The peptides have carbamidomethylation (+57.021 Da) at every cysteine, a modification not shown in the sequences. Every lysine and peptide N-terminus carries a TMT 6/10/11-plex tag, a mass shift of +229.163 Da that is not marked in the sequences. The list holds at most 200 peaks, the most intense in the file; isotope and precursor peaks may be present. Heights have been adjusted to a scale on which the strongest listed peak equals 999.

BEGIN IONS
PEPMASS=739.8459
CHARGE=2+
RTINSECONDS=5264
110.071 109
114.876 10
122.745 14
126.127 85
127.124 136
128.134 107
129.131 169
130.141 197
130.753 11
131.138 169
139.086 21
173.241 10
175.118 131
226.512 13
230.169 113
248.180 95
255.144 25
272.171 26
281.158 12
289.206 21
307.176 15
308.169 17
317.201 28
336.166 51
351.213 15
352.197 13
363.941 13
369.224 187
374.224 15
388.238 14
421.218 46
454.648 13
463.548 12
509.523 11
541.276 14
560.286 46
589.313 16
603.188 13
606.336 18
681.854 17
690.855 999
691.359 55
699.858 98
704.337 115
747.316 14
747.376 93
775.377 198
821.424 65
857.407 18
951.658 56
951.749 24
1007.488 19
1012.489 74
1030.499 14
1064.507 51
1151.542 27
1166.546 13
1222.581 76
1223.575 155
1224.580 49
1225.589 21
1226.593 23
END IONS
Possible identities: {"SGGESGAPAS(ph)PPR": "99%"}
Mods: phosphorylation on S10 | Elemental formula: C55[13C]4H97N17[15N]O24P | Monoisotopic mass: 1477.6765 Da | Error: +0.5 ppm | Intensity explained: 74% | Bonds covered: 8 of 12 | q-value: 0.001 | Protein's organism: Chlamydomonas reinhardtii | Measured neutral mass: 1477.677 Da
Explained peaks:
126.13 reporter
127.12 reporter
128.13 reporter
129.13 reporter
130.14 reporter
131.14 reporter
175.12 y1+
230.17 intact tag
255.14 y2-NH3+
272.17 y2+
289.21 a1+
317.20 b1+
351.21 y3-H2O+
352.20 y3-NH3+
369.22 y3+
374.22 b2+
560.29 b4+
606.34 y6-H3PO4+
690.86 p-H3PO4++
691.36 p-H3PO4++ 13C
704.34 b6+
747.38 a7+
775.38 b7+
821.42 y9-H3PO4+
1007.49 y11-H3PO4+
1012.49 b10-H3PO4+
1064.51 y12-H3PO4+

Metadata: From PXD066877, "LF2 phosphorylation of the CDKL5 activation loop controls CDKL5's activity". Sample source (organism): Chlamydomonas reinhardtii. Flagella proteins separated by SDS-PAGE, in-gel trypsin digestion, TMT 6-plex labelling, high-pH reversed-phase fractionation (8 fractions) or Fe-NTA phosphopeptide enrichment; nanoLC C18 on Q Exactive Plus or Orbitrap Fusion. Conditions of this sample: method: TMT 6-plex, Q Exactive Plus. Peptides were produced with trypsin as the protease. The spectra were recorded with HCD fragmentation.